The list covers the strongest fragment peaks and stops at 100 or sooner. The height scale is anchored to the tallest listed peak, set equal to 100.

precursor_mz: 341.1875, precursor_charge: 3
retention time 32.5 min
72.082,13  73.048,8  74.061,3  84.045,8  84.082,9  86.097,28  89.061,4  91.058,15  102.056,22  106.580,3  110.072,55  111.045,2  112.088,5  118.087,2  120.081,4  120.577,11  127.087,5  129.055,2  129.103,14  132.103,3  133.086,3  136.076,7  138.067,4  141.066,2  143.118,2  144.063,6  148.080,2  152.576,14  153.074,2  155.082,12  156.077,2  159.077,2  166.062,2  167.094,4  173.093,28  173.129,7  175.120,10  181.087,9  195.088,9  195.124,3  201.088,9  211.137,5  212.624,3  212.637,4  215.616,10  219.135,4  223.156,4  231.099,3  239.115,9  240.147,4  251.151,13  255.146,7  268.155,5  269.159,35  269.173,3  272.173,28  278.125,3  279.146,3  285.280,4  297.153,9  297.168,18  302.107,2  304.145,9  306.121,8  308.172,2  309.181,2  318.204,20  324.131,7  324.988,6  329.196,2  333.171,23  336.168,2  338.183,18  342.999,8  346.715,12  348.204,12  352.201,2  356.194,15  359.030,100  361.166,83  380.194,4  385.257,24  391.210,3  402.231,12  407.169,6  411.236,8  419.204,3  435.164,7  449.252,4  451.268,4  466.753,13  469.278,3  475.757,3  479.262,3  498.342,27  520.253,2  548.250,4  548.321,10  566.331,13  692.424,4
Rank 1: AEEGHIIPR [0.99]
Intensity explained: 33% | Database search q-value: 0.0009 | Source protein: Tyrosyl-DNA phosphodiesterase 2 (TDP2, O95551) | Taxon: Homo sapiens
Ion assignments: 175.120 (y1) | 272.173 (y2) | 385.257 (y3) | 498.342 (y4) | 318.204 (y5++) | 692.424 (y6) | 346.715 (y6++) | 411.236 (y7++) | 475.757 (y8++) | 201.088 (b2) | 255.146 (y2-NH3) | 402.231 (y7-H2O++) | 466.753 (y8-H2O++) | 173.093 (a2) | 306.121 (internal EGH-H2O) | 308.172 (internal GHI) | 324.131 (internal EGH) | 84.045 (E-H2O immonium) | 86.097 (L/I immonium) | 102.056 (E immonium) | 110.072 (H immonium) | 112.088 (R-NH3 immonium)

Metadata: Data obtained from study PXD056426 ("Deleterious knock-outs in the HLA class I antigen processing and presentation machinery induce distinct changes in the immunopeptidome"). Species of origin: Homo sapiens. The sample: strain: HAP1; material: cultured cells; extract: HLA class I immunopeptides (W6/32 immunoprecipitation). The peptides were measured without protease digestion. Spectra were acquired by HCD fragmentation; the instrument was Q Exactive HF.